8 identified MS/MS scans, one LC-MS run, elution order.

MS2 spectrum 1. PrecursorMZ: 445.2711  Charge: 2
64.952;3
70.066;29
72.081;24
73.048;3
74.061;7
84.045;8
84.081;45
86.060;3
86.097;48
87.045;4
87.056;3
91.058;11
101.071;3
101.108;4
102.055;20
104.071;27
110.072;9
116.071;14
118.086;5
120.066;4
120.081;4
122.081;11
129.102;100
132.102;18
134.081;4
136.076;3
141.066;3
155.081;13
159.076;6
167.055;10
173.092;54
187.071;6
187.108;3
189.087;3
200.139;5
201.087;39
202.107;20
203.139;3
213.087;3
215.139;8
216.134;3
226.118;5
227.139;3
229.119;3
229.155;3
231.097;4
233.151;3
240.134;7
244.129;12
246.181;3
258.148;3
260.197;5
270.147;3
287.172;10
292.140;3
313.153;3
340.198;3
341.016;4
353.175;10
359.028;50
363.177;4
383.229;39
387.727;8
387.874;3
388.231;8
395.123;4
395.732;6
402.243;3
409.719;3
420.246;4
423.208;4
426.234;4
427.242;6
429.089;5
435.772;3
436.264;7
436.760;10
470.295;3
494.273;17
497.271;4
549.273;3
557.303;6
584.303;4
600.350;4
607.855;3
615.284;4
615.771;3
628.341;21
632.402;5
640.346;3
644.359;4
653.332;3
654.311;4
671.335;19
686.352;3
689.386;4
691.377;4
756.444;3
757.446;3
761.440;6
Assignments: 118.086 -> y1 +V | 246.181 -> y2 +K | 420.246 -> y4 +SS | 632.402 -> y6 +LV | 761.440 -> y7 +E | 258.148 -> b2 +KE | 470.295 -> b4 +LV | 644.359 -> b6 +SS | 229.155 -> y2-NH3 | 240.134 -> b2-H2O | 227.139 -> b4-NH3(2+) | 101.108 -> a1 | 436.264 -> prec-H2O(2+) | 436.760 -> prec-NH3(2+) | 72.081 -> immonium V | 84.045 -> immonium E-H2O | 84.081 -> immonium K-NH3 | 86.097 -> immonium L/I | 102.055 -> immonium E
Likeliest peptide: KELVSSKV 0.90
Mass error: -0.4 ppm; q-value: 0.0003

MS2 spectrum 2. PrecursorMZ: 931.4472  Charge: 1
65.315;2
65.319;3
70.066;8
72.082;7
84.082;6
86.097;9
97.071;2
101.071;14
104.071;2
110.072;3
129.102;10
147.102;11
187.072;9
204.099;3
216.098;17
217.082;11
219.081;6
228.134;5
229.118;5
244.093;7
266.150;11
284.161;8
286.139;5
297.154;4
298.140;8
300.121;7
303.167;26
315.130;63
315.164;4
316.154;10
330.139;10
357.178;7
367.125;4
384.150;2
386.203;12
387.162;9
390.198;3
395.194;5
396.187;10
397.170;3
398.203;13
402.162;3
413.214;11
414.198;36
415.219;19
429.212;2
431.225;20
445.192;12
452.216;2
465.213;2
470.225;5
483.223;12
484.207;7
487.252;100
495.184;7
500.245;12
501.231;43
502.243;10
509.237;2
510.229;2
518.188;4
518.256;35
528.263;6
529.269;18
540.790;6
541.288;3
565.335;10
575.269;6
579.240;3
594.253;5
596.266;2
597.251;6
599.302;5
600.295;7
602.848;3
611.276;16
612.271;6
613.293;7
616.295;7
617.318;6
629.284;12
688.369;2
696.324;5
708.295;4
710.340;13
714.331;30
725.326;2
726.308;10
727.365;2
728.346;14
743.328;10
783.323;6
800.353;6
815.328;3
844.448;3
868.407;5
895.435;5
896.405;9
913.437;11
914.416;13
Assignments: 303.167 -> y3 +NGL | 431.225 -> y4 +Q | 518.256 -> y5 +S | 187.072 -> b2 +GE | 315.130 -> b3 +Q | 414.198 -> b4 +V | 501.231 -> b5 +S | 629.284 -> b6 +Q | 743.328 -> b7 +N | 800.353 -> b8 +G | 413.214 -> y4-H2O | 500.245 -> y5-H2O | 600.295 -> y6-NH3 | 396.187 -> b4-H2O | 397.170 -> b4-NH3 | 483.223 -> b5-H2O | 484.207 -> b5-NH3 | 611.276 -> b6-H2O | 725.326 -> b7-H2O | 726.308 -> b7-NH3 | 783.323 -> b8-NH3 | 386.203 -> a4 | 913.437 -> prec-H2O | 914.416 -> prec-NH3 | 216.098 -> SQ internal | 228.134 -> QV internal | 297.154 -> QVS-H2O internal | 315.164 -> QVS internal | 330.139 -> SQN internal | 357.178 -> EQV internal | 387.162 -> SQNG internal | 429.212 -> VSQN internal | 72.082 -> immonium V | 86.097 -> immonium L/I | 101.071 -> immonium Q
Likeliest peptide: GEQVSQNGL 0.99
Mass error: -0.8 ppm; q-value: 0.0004

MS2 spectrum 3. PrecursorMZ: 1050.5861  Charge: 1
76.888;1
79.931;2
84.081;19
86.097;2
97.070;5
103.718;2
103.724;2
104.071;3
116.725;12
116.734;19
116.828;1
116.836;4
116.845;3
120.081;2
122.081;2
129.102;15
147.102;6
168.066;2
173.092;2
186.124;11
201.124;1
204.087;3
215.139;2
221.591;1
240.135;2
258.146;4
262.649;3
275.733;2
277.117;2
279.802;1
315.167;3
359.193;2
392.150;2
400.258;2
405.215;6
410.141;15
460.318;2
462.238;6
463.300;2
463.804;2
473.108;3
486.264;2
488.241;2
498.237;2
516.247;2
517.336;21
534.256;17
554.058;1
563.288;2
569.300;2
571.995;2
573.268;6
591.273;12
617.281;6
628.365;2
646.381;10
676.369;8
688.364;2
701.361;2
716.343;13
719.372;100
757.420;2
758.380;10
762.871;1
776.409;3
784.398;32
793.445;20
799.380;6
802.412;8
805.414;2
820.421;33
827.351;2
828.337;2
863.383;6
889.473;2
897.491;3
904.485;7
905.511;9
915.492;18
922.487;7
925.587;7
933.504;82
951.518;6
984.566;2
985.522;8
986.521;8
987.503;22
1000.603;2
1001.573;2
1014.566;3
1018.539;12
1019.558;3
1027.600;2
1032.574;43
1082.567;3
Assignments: 460.318 -> y4 | 517.336 -> y5 +G | 646.381 -> y6 +E | 793.445 -> y7 +F | 922.487 -> y8 +E | 258.146 -> b2 +KE | 405.215 -> b3 +F | 534.256 -> b4 +E | 591.273 -> b5 +G | 719.372 -> b6 +K | 820.421 -> b7 +T | 933.504 -> b8 +L | 628.365 -> y6-H2O | 904.485 -> y8-H2O | 516.247 -> b4-H2O | 573.268 -> b5-H2O | 701.361 -> b6-H2O | 802.412 -> b7-H2O | 915.492 -> b8-H2O | 905.511 -> a8 | 1032.574 -> prec-H2O | 186.124 -> GK internal | 215.139 -> TL internal | 277.117 -> EF internal | 315.167 -> EGK internal | 400.258 -> GKTL internal | 462.238 -> FEGK internal | 84.081 -> immonium K-NH3 | 86.097 -> immonium L/I | 120.081 -> immonium F
Likeliest peptide: KEFEGKTLV 0.99
Mass error: +3.0 ppm; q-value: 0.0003

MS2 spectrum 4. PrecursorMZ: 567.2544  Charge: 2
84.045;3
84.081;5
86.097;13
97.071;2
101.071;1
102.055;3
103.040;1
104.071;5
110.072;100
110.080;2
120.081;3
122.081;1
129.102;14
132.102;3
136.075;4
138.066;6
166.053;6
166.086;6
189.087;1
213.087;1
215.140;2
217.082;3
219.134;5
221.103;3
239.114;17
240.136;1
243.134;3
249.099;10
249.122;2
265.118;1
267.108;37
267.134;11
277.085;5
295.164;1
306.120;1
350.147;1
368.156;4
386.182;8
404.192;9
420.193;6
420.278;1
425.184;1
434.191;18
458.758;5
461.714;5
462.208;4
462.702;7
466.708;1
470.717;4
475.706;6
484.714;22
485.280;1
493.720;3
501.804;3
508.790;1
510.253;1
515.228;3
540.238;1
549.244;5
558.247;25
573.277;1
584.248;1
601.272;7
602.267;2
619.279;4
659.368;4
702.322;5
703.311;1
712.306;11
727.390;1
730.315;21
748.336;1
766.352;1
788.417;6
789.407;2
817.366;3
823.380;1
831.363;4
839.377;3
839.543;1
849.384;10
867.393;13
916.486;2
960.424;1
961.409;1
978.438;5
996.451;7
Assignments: 166.086 -> y1 +F | 267.134 -> y2 +T | 404.192 -> y3 +H | 619.279 -> y5 +SQ | 766.352 -> y6 +F | 867.393 -> y7 +T | 996.451 -> y8 +E | 267.108 -> b2 +HE | 368.156 -> b3 +T | 515.228 -> b4 +F | 730.315 -> b6 +SQ | 434.191 -> b7(2+) +H | 484.714 -> b8(2+) +T | 249.122 -> y2-H2O | 386.182 -> y3-H2O | 601.272 -> y5-H2O | 748.336 -> y6-H2O | 849.384 -> y7-H2O | 978.438 -> y8-H2O | 249.099 -> b2-H2O | 350.147 -> b3-H2O | 584.248 -> b5-H2O | 712.306 -> b6-H2O | 425.184 -> b7-H2O(2+) | 475.706 -> b8-H2O(2+) | 239.114 -> a2 | 702.322 -> a6 | 558.247 -> prec-H2O(2+) | 84.045 -> immonium E-H2O | 101.071 -> immonium Q | 102.055 -> immonium E | 110.072 -> immonium H | 120.081 -> immonium F
Likeliest peptide: HETFSQHTF 0.99
Mass error: +0.4 ppm; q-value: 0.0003

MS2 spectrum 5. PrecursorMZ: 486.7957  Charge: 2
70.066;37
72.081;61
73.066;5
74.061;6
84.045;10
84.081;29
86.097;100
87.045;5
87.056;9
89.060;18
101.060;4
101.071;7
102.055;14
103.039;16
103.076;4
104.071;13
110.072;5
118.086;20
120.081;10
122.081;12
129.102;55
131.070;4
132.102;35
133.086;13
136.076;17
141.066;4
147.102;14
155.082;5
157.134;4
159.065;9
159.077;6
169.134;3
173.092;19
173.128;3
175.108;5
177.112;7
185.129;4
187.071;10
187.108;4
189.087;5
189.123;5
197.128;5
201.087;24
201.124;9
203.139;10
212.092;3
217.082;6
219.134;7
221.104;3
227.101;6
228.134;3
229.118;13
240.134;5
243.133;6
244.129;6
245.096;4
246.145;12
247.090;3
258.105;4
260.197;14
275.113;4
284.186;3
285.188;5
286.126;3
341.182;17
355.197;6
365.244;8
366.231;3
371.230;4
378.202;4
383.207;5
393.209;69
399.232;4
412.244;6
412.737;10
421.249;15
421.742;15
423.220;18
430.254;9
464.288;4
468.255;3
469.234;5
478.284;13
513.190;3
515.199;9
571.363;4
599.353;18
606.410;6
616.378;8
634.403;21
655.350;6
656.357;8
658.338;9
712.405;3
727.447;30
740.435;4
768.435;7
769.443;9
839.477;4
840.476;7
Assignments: 132.102 -> y1 +L | 246.145 -> y2 +N | 430.254 -> y7(2+) | 243.133 -> b2 +LE | 399.232 -> b3 +R | 599.353 -> b5 +SL | 727.447 -> b6 +K | 421.249 -> b7(2+) +N | 228.134 -> y2-H2O | 229.118 -> y2-NH3 | 421.742 -> y7-NH3(2+) | 468.255 -> b4-H2O | 469.234 -> b4-NH3 | 412.244 -> b7-H2O(2+) | 412.737 -> b7-NH3(2+) | 478.284 -> prec-NH3(2+) | 84.045 -> immonium E-H2O | 84.081 -> immonium K-NH3 | 86.097 -> immonium L/I | 87.056 -> immonium N | 102.055 -> immonium E
Likeliest peptide: LERSLKNL 0.85; or KEVNKKQV 0.10
More than one peptide fits the precursor and some of the fragments.
Mass error: +0.5 ppm

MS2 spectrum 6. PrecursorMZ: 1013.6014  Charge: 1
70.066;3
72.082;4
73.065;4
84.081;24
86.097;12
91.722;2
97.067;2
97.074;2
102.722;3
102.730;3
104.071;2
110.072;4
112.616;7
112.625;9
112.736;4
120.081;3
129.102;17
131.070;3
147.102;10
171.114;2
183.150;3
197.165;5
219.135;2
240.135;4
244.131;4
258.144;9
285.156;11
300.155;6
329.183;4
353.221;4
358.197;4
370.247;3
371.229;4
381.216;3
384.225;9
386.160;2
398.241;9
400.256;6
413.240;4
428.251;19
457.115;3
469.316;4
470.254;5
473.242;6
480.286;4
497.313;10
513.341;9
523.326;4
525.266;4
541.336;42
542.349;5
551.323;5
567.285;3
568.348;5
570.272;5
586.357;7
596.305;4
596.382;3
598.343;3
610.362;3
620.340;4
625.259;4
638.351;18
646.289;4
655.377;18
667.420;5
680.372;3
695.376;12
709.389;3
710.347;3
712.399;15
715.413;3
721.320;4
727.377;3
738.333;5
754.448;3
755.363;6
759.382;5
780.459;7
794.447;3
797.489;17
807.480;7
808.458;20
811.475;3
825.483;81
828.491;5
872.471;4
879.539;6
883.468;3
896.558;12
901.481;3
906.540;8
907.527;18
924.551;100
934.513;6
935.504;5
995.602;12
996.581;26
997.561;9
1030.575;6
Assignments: 586.357 -> y6 | 258.144 -> b2 +KE | 329.183 -> b3 +A | 428.251 -> b4 +V | 541.336 -> b5 +L | 655.377 -> b6 +N | 712.399 -> b7 +G | 825.483 -> b8 +L | 924.551 -> b9 +V | 171.114 -> y2-H2O | 523.326 -> b5-H2O | 638.351 -> b6-NH3 | 695.376 -> b7-NH3 | 807.480 -> b8-H2O | 808.458 -> b8-NH3 | 906.540 -> b9-H2O | 907.527 -> b9-NH3 | 400.256 -> a4 | 513.341 -> a5 | 797.489 -> a8 | 896.558 -> a9 | 996.581 -> prec-NH3 | 285.156 -> LNG internal | 384.225 -> VLNG internal | 398.241 -> AVLN internal | 413.240 -> EAVL internal | 72.082 -> immonium V | 84.081 -> immonium K-NH3 | 86.097 -> immonium L/I
Likeliest peptide: KEAVLNGLVA 0.99
Mass error: +2.4 ppm; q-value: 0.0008
Likely co-fragmented peptide: GELGNGNIKL, charge 1, m/z 1014.56; its peaks: 300.155 -> b3 | 715.413 -> y7 | 755.363 -> b8 | 828.491 -> y8 | 883.468 -> b9

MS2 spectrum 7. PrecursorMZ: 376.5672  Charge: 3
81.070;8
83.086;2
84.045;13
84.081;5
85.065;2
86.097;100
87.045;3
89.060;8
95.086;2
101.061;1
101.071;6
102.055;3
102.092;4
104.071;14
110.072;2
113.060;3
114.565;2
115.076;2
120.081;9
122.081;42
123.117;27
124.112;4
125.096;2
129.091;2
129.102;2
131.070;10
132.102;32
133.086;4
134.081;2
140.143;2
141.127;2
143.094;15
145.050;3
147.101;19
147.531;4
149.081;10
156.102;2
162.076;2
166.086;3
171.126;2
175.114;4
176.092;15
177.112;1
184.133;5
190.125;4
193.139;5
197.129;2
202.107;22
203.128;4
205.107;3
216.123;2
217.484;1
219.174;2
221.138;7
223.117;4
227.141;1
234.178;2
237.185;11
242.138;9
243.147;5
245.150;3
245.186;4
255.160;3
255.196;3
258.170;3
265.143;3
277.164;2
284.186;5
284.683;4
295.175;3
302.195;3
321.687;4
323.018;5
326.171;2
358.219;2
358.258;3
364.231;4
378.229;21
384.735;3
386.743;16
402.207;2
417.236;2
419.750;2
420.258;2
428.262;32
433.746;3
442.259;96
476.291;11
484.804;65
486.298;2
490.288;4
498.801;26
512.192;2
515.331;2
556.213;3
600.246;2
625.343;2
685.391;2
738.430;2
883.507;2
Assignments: 132.102 -> y1 +L | 245.186 -> y2 +L | 486.298 -> y8(2+) | 265.143 -> b4(2+) | 321.687 -> b5(2+) +L | 378.229 -> b6(2+) +L | 883.507 -> b7 +Q | 442.259 -> b7(2+) | 498.801 -> b8(2+) +L | 625.343 -> b5-NH3 | 738.430 -> b6-NH3 | 433.746 -> b7-NH3(2+) | 490.288 -> b8-NH3(2+) | 84.045 -> immonium E-H2O | 86.097 -> immonium L/I | 101.071 -> immonium Q | 102.055 -> immonium E
Likeliest peptide: RESRLLQLL 0.99
Mass error: -2.2 ppm; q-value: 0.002

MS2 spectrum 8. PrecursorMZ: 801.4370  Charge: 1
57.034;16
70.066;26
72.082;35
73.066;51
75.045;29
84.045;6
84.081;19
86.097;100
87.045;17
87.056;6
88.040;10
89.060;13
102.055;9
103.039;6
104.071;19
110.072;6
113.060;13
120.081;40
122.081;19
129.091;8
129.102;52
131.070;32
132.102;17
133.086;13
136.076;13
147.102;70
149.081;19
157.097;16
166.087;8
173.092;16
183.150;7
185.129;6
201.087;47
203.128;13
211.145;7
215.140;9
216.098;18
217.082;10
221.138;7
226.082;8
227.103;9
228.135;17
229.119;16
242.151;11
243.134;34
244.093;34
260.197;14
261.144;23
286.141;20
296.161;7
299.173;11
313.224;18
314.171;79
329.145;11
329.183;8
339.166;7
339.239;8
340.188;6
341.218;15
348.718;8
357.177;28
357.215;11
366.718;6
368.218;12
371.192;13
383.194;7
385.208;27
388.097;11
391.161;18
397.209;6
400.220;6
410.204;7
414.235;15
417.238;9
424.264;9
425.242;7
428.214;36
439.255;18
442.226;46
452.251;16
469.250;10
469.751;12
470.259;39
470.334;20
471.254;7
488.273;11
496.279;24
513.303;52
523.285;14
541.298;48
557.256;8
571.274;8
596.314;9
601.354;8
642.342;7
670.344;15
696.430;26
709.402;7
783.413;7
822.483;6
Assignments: 132.102 -> y1 +I | 261.144 -> y2 +E | 417.238 -> y4 +GV | 488.273 -> y5 +A | 601.354 -> y6 +L | 201.087 -> b2 +AE | 314.171 -> b3 +L | 385.208 -> b4 +A | 442.226 -> b5 +G | 541.298 -> b6 +V | 670.344 -> b7 +E | 243.134 -> y2-H2O | 470.259 -> y5-H2O | 523.285 -> b6-H2O | 173.092 -> a2 | 357.215 -> a4 | 414.235 -> a5 | 513.303 -> a6 | 642.342 -> a7 | 228.135 -> AGV internal | 242.151 -> LAG internal | 286.141 -> GVE internal | 341.218 -> LAGV internal | 357.177 -> AGVE internal | 371.192 -> ELAG internal | 72.082 -> immonium V | 84.045 -> immonium E-H2O | 86.097 -> immonium L/I | 102.055 -> immonium E
Likeliest peptide: AELAGVEI 0.99
Mass error: +2.2 ppm; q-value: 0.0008

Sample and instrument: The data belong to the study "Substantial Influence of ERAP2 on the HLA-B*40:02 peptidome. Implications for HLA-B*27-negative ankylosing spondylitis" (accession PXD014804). Derived from Homo sapiens. The sample: strain: HMy2.C1R transfected with HLA-B*40:02; material: B lymphoblastoid cells; extract: HLA class I-bound peptides (W6/32 immunoaffinity, acid elution). Data were acquired on peptides that had not been treated with a protease. Instrument: Q Exactive, HCD.